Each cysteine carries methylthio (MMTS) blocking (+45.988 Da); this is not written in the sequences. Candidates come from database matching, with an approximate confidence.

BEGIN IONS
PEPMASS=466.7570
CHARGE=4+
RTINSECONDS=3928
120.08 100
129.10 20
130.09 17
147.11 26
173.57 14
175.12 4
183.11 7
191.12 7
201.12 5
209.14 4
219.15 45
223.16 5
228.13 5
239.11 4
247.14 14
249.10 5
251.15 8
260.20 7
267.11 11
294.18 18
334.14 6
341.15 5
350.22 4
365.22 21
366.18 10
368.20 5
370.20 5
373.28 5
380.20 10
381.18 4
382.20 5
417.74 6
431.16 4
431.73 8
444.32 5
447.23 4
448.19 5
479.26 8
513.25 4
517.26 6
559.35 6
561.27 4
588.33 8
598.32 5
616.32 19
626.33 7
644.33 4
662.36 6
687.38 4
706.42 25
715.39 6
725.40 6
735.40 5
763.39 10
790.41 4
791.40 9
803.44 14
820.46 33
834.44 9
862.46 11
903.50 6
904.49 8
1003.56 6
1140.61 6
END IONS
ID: VFVEHIHVLE(-h2o)NSLAFK 0.55; else VFVEHIHVLENS(-h2o)LAFK 0.30; else something unlisted 0.15
These differ only in where the modification sits.
Source protein: Major urinary protein 4 (Mup4, P11590)
Location: 56-71
Organism: Mus musculus
Observed mass: 1862.999 Da
Assignments (top candidate): 147.11: y1+ | 294.18: y2+ | 365.22: y3+ | 183.11: y3++ | 790.41: y7+ | 903.50: y8+ | 247.14: b2+ | 725.40: b6+ | 862.46: b7+ | 431.73: b7++ | 129.10: y1-H2O+ | 130.09: y1-NH3+ | 662.36: y6-NH3+ | 219.15: a2+ | 201.12: int(SL) | 223.16: int(HI-CO) | 239.11: int(EH-CO) | 249.10: int(EH-H2O) | 251.15: int(HI) | 267.11: int(EH) | 350.22: int(IHV) | 366.18: int(VEH) | 380.20: int(EHI) | 479.26: int(VEHI) | 517.26: int(EHIH) | 120.08: imm. F

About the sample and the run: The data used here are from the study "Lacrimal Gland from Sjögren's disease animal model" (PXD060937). Derived from Mus musculus. Experimental condition: material: lacrimal gland; strain: BALB/c; health: healthy control; time: 38 weeks of age; extract: urea lysate, S-Trap tryptic digest. The proteins had been digested by trypsin. Mass spectrometer Orbitrap Fusion ETD, fragmentation HCD.